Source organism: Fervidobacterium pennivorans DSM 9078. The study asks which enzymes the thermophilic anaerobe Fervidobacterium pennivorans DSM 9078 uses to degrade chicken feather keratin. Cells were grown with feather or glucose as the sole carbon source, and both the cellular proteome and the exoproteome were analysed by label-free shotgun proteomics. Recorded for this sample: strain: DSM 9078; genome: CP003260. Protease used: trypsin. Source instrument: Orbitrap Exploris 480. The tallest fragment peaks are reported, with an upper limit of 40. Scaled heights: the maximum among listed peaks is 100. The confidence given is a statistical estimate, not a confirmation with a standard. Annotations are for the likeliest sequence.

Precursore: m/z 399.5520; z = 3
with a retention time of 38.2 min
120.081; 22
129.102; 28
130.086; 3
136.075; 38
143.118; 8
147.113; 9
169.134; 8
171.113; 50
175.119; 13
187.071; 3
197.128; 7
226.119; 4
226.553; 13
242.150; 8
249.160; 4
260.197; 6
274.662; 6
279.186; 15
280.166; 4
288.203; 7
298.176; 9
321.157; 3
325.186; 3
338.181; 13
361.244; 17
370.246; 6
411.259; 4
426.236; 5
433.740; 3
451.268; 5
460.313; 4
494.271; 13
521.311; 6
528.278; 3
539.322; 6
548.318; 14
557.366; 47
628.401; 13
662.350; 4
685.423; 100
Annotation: 120.081 -> immonium F | 136.075 -> immonium Y | 175.119 -> y1 | 321.157 -> y2-NH3 | 338.181 -> y2 | 370.246 -> b3 | 494.271 -> y4
Peptide: KLQFGEGVYR (strong, 90%)
PTMs: none | Calculated monoisotopic mass: 1195.6350 Da | Mass error: -0.7 ppm | Bonds covered: 4 of 9 | From protein: Fe2+/Zn2+ uptake regulation protein (Ferpe_0938, H9UC05) | Location: 72-81 | Order not fixed by the main ion series: K1-Q3, F4-E6, G7-V8
Further peaks fit a co-eluting peptide: IGAPVTLK [z=2] - 147.113 -> y1 | 171.113 -> b2 | 242.150 -> b3 | 260.197 -> y2 | 361.244 -> y3 | 460.313 -> y4 | 539.322 -> b6 | 557.366 -> y5 | 628.401 -> y6 | 685.423 -> y7